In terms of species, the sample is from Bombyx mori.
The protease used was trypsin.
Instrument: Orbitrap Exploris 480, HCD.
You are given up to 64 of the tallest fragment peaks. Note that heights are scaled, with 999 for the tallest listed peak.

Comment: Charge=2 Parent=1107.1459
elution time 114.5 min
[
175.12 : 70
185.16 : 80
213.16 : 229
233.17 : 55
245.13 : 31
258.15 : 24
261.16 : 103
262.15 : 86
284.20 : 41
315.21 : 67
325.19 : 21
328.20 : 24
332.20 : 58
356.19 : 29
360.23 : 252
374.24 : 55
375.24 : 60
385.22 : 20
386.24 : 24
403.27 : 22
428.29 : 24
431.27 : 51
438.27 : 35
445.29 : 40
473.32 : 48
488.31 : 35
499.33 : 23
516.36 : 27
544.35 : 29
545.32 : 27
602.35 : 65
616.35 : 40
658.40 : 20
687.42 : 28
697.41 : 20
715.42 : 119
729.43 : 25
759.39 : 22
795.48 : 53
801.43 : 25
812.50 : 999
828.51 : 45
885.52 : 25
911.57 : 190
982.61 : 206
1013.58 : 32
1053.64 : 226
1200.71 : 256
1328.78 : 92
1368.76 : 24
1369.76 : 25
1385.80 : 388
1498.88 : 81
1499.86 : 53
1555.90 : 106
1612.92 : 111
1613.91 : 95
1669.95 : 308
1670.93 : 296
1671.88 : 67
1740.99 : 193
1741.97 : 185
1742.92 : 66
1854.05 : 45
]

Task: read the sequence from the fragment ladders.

A neutral mass of 2212.277 Da follows from the precursor at m/z 1107.1459 with charge 2+.

From the C-terminus, the y series, with water plus one proton (19.018) as its origin:
y1 175.12: +156.10 = R
y2 262.15: +87.03 = S
y3 375.24: +113.09 = L/I
y(n) 812.50: +437.26 = unidentified residues
y(n) 911.57: +99.07 = V
y(n) 982.61: +71.04 = A
y(n) 1053.64: +71.03 = A
y(n) 1200.71: +147.07 = F
y(n) 1328.78: +128.07 = Q
y(n) 1385.80: +57.02 = G
y(n) 1498.88: +113.08 = L/I
y(n) 1555.90: +57.02 = G
y(n) 1612.92: +57.02 = G
y(n) 1669.95: +57.03 = G
y(n) 1740.99: +71.04 = A
Intact peptide (MH+) less the final y ion: 472.29 = unidentified residues

b series read N-terminus first; origin at a proton (1.007):
b2 213.16: +212.15 = a gap, perhaps L/I + V
b3 360.23: +147.07 = F
b4 473.32: +113.09 = L/I
b5 544.35: +71.03 = A
b(n) 658.40: +114.05 = a gap consistent with N, or G + G
b(n) 715.42: +57.02 = G
b(n) 828.51: +113.09 = L/I
b(n) 885.52: +57.01 = G
b(n) 1013.58: +128.06 = Q

Partial sequence: <212.15>FLAGGGLGQFAAV<437.26>LSR. Read L as L or I.

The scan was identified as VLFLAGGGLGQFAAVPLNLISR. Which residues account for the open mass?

Gap 212.15 -> VL (212.152)
Gap 437.26 -> PLNL (437.264)
Its calculated mass is 2212.273 Da, and the precursor gives 2212.277.

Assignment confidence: 0.99
Ion assignments:
  175.12 y1
  262.15 y2
  375.24 y3
  812.50 y7
  911.57 y8
  982.61 y9
  1053.64 y10
  1200.71 y11
  1328.78 y12
  1385.80 y13
  1498.88 y14
  1555.90 y15
  1612.92 y16
  1669.95 y17
  1740.99 y18
  1854.05 y19
  213.16 b2
  360.23 b3
  473.32 b4
  544.35 b5
  658.40 b7
  715.42 b8
  828.51 b9
  885.52 b10
  1013.58 b11
  795.48 y7-NH3
  1368.76 y13-NH3
  697.41 b8-H2O
  185.16 a2
  516.36 a5
  687.42 a8
  233.17 LF-CO internal
  261.16 LF internal
  325.19 PLN internal
  332.20 FLA internal
  356.19 GLGQ internal
  374.24 LFL internal
  438.27 PLNL internal
  445.29 LFLA internal
  1369.76 y13-NH3 iso1